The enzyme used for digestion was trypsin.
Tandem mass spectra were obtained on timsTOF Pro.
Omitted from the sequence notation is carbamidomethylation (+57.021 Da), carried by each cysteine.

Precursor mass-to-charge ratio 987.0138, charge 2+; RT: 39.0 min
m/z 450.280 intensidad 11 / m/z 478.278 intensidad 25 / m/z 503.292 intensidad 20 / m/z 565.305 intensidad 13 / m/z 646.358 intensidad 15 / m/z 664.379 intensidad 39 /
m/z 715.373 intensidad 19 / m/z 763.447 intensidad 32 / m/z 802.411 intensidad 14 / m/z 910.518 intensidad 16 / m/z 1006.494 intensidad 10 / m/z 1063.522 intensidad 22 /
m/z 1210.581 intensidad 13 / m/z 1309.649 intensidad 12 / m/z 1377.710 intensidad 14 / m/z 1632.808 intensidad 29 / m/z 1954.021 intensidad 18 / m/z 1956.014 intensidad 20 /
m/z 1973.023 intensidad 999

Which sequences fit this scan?
  IGAVHSVVFGGFSPDSIAGR | 99%

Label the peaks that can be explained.
a5	450.280
b5	478.278
y5	503.292
b6	565.305
b7-H2O	646.358
b7	664.379
y7	715.373
b8	763.447
y8	802.411
b9	910.518
y10	1006.494
y11	1063.522
y12	1210.581
y13	1309.649
y16	1632.808
precursor	1973.023

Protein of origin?
Acetyl-coenzyme A synthetase (acsA, Q9A2I0), residues 156 to 175.

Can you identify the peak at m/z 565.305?
At m/z 565.305 the ion is b6, which denotes the first 6 residues (IGAVHS), charge 1+.